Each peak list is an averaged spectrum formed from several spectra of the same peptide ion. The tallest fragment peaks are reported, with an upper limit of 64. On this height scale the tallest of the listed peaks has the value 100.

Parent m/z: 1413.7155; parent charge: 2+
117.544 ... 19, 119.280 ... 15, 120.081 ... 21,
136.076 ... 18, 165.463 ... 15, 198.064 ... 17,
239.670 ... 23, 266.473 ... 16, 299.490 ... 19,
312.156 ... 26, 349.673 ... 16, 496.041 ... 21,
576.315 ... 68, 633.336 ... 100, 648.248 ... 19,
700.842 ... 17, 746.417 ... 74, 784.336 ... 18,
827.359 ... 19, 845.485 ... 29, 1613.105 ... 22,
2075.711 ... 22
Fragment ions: 576.32 [y5], 633.34 [y6 +G], 746.42 [y7 +L], 845.49 [y8 +V], 700.84 [y13-H2O++], 312.16 [b3-H2O], 120.08 [imm. F], 136.08 [imm. Y]
Ranking: {"LTDIN[+0.9840]WAGFYLLEDDTLVLGPFQGK": "possible"}

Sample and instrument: The sample was taken from Escherichia coli. Spectra were acquired by HCD fragmentation.